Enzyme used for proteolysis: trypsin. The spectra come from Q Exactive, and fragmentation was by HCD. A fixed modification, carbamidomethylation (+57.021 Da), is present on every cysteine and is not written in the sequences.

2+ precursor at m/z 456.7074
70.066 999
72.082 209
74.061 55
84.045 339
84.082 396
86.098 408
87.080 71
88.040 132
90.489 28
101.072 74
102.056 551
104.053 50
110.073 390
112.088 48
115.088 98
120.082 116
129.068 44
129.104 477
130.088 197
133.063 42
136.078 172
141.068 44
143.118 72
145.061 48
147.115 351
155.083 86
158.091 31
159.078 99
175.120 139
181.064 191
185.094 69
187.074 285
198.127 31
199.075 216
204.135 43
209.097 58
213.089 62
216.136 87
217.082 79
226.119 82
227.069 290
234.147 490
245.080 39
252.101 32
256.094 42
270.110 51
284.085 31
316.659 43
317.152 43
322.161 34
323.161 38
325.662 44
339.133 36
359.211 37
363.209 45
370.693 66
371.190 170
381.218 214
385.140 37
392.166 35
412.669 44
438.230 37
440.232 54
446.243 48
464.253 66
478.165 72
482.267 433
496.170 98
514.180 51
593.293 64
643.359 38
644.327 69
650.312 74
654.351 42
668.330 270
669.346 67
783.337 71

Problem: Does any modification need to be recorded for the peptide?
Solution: No.

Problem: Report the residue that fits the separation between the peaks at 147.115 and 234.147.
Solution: The observed gap, 87.032, agrees with the residue mass of serine (S), 87.032.

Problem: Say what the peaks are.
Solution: 102.06 a_1, 234.15 y_2, 129.10 y_1-H2O, 482.27 y_4, 84.08 K-NH3 immonium, 147.12 y_1, 84.05 E-H2O immonium, 227.07 b_2-H2O, 668.33 y_6, 381.22 y_3, 130.09 y_1-NH3, 88.04 D immonium, 120.08 F immonium, 216.14 y_2-H2O, 217.08 a_2, 464.25 y_4-H2O, 593.29 y_5-H2O, 74.06 T immonium, 514.18 b_5-H2O, 363.21 y_3-H2O, 325.66 y_6-H2O++, 245.08 b_2

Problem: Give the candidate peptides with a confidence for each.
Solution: {"EDGETFSK": "99%"}

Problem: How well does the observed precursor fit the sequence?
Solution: With a calculated m/z of 456.7009, the error comes to +14.2 ppm.

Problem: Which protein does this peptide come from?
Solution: CCN family member 1 (CCN1, O00622), residues 338 to 345.

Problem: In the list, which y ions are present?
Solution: y1, y2, y3, y4 and y6.